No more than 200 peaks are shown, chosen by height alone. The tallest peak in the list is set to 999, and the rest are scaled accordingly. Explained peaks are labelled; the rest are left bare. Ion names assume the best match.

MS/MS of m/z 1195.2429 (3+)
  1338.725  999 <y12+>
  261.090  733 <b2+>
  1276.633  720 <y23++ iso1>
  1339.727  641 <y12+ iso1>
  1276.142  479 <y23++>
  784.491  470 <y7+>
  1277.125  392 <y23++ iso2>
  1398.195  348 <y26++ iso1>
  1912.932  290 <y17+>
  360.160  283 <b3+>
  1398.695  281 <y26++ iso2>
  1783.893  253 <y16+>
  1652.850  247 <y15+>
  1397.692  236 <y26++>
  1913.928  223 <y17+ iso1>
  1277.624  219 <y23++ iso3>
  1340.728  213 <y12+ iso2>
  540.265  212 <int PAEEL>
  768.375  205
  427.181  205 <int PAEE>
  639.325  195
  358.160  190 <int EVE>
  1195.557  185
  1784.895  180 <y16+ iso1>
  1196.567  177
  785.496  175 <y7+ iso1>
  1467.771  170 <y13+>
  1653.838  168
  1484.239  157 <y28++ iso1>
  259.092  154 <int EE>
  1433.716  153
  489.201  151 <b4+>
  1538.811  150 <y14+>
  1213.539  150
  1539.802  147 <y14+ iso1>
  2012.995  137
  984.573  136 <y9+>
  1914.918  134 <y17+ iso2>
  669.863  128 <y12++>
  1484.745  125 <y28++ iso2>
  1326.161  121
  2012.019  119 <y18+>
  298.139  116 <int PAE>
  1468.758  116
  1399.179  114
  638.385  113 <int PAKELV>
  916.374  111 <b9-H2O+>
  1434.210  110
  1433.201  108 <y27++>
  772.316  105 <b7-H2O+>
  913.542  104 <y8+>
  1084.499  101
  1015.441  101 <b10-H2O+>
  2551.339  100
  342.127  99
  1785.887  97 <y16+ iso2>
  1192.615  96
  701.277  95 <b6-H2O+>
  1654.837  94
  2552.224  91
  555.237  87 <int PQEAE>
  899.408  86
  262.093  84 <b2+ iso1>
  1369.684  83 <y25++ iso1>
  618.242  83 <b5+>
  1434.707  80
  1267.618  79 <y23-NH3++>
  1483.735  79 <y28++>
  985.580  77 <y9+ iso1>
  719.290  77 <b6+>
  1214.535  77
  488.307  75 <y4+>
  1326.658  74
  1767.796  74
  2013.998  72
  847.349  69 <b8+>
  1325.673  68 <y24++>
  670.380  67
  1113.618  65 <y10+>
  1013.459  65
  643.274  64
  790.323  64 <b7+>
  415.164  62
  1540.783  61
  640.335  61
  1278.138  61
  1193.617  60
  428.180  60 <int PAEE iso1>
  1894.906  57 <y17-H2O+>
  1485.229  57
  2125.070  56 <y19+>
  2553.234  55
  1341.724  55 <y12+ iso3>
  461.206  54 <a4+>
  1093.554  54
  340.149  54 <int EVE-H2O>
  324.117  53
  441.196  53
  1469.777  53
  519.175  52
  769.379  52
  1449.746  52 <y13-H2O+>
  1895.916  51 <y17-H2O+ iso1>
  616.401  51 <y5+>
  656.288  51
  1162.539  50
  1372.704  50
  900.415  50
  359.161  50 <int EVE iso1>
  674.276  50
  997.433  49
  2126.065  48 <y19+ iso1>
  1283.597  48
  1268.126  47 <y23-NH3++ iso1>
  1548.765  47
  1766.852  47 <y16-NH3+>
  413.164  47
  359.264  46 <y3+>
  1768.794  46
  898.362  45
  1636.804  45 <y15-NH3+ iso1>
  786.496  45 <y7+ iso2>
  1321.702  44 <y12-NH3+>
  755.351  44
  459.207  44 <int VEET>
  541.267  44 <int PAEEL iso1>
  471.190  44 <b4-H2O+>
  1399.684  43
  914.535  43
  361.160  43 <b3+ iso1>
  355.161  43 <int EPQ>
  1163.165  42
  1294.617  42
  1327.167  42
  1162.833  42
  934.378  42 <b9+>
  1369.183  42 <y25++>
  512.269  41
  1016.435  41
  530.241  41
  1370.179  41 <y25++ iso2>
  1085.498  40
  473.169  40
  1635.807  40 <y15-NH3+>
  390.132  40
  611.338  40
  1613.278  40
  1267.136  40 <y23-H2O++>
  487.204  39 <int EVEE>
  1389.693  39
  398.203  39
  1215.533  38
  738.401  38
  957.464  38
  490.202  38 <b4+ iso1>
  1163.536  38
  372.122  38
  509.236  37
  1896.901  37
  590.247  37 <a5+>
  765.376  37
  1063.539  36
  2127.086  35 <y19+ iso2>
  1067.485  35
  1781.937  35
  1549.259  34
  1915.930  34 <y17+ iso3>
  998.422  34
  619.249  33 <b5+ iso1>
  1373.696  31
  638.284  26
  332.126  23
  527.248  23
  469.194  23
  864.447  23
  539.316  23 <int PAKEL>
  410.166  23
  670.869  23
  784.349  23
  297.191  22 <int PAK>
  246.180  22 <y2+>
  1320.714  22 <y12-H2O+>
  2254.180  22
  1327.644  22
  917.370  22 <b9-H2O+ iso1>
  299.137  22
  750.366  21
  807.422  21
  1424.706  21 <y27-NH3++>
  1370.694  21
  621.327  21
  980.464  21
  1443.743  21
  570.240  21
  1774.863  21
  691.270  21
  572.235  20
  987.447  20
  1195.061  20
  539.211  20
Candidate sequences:
1. MEVEETAGSVPAEELVEMNAEPQEAEPAKELVK: very strong, 99%
Formula: C152H247N37O58S2
Calculated mass: 3582.6957 Da
Precursor mass error: +3.1 ppm
Bond coverage: 25 of 32
Order taken from the database: M1-E2, P11-E14, P22-Q23, P27-A28, V32-K33

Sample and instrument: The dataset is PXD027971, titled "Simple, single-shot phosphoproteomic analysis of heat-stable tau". Organisms in this study: Macaca mulatta and Rattus norvegicus. The sample: material: dorsolateral prefrontal cortex; time: 25.3 years of age; age group: aged; extract: heat-stable fraction, total lysate (unenriched). Proteolysis: trypsin. MS instrument: Q Exactive.